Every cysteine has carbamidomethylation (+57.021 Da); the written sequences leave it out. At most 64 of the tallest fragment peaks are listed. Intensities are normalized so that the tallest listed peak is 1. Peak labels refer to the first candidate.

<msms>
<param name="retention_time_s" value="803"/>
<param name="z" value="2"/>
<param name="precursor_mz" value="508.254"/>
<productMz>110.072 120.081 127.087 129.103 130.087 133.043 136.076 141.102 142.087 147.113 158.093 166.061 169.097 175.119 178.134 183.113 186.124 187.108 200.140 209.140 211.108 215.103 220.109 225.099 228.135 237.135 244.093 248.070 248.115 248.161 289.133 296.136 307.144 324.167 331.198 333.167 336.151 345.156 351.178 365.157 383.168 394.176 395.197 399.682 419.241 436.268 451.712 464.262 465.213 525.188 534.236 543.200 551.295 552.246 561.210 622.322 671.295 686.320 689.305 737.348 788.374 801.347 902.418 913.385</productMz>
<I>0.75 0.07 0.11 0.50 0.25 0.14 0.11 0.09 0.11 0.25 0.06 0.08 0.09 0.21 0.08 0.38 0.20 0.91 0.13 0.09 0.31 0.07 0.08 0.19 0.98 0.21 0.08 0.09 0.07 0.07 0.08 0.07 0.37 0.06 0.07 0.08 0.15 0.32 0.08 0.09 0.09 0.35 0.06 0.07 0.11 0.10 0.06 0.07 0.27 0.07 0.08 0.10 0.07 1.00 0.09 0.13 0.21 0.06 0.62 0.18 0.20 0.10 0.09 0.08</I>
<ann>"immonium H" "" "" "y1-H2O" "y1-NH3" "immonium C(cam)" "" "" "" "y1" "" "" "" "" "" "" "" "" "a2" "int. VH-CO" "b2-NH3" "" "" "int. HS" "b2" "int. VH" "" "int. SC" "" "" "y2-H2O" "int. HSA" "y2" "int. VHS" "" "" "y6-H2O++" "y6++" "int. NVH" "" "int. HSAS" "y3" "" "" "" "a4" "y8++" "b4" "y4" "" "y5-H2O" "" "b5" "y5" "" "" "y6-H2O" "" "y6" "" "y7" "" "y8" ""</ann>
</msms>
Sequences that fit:
* LNVHSASCK | 99%
PTMs: only the fixed ones | Theoretical neutral mass: 1014.4917 Da | Backbone bonds with an ion: 8 of 8 | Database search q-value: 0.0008 | Protein's organism: Mus musculus | Neutral mass: 1014.493 Da | Peptide ends: one end was not made by the enzyme

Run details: Sample species: Mus musculus. Proteolytic enzyme: trypsin. Which instrument and fragmentation? Q Exactive HF and HCD.